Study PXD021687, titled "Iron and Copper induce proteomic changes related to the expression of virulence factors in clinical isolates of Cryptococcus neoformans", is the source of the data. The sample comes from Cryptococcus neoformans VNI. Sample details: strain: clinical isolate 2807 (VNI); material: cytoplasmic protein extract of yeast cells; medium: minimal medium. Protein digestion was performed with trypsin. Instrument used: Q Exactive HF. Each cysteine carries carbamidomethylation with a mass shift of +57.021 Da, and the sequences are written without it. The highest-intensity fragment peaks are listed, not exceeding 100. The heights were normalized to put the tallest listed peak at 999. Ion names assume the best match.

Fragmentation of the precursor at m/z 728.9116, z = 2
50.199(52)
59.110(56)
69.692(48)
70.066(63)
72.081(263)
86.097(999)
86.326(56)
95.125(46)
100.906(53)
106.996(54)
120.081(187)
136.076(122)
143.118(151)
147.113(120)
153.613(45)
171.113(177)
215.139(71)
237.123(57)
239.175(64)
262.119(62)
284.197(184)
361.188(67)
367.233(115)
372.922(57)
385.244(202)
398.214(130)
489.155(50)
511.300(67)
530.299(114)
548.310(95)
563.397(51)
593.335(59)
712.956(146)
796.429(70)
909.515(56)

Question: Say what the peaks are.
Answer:
* 147.113 = y1+ +K
* 398.214 = y3+ +NH
* 511.300 = y4+ +L
* 796.429 = y7+ +DAV
* 909.515 = y8+ +I
* 171.113 = b2+ +GI
* 284.197 = b3+ +I
* 385.244 = b4+ +T
* 548.310 = b5+ +Y
* 593.335 = y5-NH3+
* 367.233 = b4-H2O+
* 530.299 = b5-H2O+
* 143.118 = a2+
* 215.139 = internal IT
* 72.081 = Imm-V
* 86.097 = Imm-L/I
* 136.076 = Imm-Y

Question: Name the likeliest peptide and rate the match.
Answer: GIITYIDAVLNHK
Chance of being right: 99%
Other possibilities: nothing close

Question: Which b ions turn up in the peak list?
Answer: b2, b3, b4 and b5.